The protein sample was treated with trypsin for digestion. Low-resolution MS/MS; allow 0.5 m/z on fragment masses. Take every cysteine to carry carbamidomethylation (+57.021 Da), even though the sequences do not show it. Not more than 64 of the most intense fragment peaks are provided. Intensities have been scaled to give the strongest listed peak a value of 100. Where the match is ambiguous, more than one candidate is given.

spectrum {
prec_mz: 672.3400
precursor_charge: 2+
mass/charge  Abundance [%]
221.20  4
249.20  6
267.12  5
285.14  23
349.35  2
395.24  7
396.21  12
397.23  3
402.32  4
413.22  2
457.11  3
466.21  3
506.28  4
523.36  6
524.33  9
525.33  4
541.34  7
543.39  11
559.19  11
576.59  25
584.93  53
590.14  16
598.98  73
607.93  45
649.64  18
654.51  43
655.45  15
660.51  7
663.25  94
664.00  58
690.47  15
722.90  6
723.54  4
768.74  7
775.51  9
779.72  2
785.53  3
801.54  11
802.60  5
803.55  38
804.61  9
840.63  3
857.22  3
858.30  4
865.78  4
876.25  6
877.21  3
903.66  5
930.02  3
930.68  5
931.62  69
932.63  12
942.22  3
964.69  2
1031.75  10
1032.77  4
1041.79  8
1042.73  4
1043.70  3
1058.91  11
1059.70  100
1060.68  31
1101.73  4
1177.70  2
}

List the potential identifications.
R(+10)GVGYFLQQHE
Reliability: high, 99%

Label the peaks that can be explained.
- b9, 1059.70
- p-H2O²⁺, 663.25
- b10²⁺, 598.98
- b8, 931.62
- y5, 654.51
- b7, 803.55
- b9 isotope, 1060.68
- y2, 285.14
- b6, 690.47
- y5 isotope, 655.45
- y3-NH3, 396.21
- b8 isotope, 932.63
- y6, 801.54
- b5, 543.39
- a9, 1031.75
- y4-NH3, 524.33
- a7, 775.51
- b7 isotope, 804.61
- b9-H2O, 1041.79
- y3-H2O, 395.24
- y4, 541.34
- y4-H2O, 523.36
- a8, 903.66
- y6 isotope, 802.60
- y2-H2O, 267.12
- b7-H2O, 785.53
- y3-NH3 isotope, 397.23
- y10, 1177.70
- y3, 413.22
- y7, 964.69

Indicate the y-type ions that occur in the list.
y2, y3, y4, y5, y6, y7 and y10.

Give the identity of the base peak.
The signal at m/z 1059.70 is annotated b9: the first 9 residues (RGVGYFLQQ), charge 1+.

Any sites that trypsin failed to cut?
None present.